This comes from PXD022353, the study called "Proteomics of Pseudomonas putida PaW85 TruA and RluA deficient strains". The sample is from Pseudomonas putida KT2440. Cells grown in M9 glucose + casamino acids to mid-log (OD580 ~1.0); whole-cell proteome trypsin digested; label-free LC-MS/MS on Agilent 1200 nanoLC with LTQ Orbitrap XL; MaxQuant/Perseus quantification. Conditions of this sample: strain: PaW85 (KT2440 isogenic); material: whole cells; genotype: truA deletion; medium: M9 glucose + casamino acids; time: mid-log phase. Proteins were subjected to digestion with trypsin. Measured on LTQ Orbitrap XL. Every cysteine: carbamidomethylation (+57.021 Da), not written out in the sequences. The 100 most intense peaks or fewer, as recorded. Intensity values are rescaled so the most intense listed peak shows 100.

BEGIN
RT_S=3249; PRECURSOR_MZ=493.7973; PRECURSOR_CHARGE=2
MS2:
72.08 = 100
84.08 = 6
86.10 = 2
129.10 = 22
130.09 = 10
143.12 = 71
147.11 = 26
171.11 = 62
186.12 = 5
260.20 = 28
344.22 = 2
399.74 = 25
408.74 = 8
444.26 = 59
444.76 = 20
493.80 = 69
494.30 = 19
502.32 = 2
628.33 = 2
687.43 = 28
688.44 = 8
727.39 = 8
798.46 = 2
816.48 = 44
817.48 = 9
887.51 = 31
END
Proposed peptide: VAEGKIELK
Confidence in the match: very strong, 99%
Formula: C44H79N11O14
Cleavages seen: 6 of 8
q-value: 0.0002
Source protein: Thioredoxin reductase (trxB, Q88PR2)
Protein positions: 195-203
Peak identities: imm(V) = 72.08, imm(K-NH3) = 84.08, imm(L/I) = 86.10, y1-H2O = 129.10, y1-NH3 = 130.09, a2 = 143.12, y1 = 147.11, b2 = 171.11, GK internal = 186.12, y2 = 260.20, y6^2 = 344.22, y7-H2O^2 = 399.74, y7^2 = 408.74, y8^2 = 444.26, y8^2 iso1 = 444.76, prec^2 = 493.80, prec^2 iso1 = 494.30, y4 = 502.32, y6 = 687.43, b7 = 727.39, y7-H2O = 798.46, y7 = 816.48, y7 iso1 = 817.48, y8 = 887.51